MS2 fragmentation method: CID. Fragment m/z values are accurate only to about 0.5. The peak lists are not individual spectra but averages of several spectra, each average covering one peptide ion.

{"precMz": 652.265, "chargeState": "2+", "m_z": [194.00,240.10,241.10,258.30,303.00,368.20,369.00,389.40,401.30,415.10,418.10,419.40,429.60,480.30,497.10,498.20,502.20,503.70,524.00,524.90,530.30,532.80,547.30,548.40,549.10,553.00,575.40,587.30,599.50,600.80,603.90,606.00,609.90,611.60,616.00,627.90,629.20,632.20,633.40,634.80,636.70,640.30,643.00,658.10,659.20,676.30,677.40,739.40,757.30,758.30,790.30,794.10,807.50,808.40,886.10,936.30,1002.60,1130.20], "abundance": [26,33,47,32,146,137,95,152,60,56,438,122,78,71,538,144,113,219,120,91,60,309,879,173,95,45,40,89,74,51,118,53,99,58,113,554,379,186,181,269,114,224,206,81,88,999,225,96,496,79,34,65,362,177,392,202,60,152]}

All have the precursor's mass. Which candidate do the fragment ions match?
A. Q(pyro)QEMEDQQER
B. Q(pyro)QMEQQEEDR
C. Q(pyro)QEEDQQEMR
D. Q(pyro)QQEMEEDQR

(D)
b and y ions that find a matching peak: 4 for A, 6 for B, 4 for C and 13 for D.

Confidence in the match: 99%
Assigned peaks: [(240.10, "b(2)"), (303.00, "y(2)"), (368.20, "b(3)"), (401.30, "y(3)-NH3"), (418.10, "y(3)"), (480.30, "b(4)-NH3"), (497.10, "b(4)"), (498.20, "b(4) isotope"), (530.30, "y(4)-NH3"), (532.80, "y(8)^2+"), (547.30, "y(4)"), (548.40, "y(4) isotope"), (643.00, "precursor-H2O^2+"), (659.20, "y(5)-NH3"), (676.30, "y(5)"), (677.40, "y(5) isotope"), (757.30, "b(6)"), (758.30, "b(6) isotope"), (790.30, "y(6)-NH3"), (807.50, "y(6)"), (808.40, "y(6) isotope"), (886.10, "b(7)"), (936.30, "y(7)")]